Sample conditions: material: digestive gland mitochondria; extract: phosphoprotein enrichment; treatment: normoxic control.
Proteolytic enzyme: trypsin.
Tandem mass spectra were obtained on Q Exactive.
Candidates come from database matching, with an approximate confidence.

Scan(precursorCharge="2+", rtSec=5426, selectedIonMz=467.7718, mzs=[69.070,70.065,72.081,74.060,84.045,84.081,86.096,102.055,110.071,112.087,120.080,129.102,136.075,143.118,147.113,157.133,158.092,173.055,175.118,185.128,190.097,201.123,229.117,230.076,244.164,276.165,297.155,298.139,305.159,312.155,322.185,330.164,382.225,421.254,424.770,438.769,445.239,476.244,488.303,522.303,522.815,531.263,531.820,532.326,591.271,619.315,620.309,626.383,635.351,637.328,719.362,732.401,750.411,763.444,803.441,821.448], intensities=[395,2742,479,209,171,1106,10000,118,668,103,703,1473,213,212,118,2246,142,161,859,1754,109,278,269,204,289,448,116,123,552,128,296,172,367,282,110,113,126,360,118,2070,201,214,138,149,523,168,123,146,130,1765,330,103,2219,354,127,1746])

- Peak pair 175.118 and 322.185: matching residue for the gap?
  Between the peaks lies a gap of 147.067, matching phenylalanine (F), for which the residue mass is 147.068.

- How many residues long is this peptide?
  Residue count: 8.

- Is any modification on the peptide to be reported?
  No, nothing to report.

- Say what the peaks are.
  - imm. V, 72.081
- imm. T, 74.060
- imm. L/I, 86.096
- imm. R-NH3, 112.087
- imm. F, 120.080
- a2, 157.133
- y1-NH3, 158.092
- y1, 175.118
- b2, 185.128
- TV internal, 201.123
- LD internal, 229.117
- y2-NH3, 305.159
- LDT-H2O internal, 312.155
- y2, 322.185
- LDT internal, 330.164
- y3, 421.254
- y4, 522.303
- y5-H2O, 619.315
- y5, 637.328
- y6-H2O, 732.401
- y6, 750.411
- y7-H2O, 803.441
- y7, 821.448

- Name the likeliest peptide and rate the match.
  IALDTVFR [very strong]

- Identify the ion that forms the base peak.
  The peak at m/z 86.096 is imm. L/I: the immonium ion of leucine or isoleucine.

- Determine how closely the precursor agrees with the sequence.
  Using the theoretical m/z of 467.7715, one obtains an error of +0.7 ppm.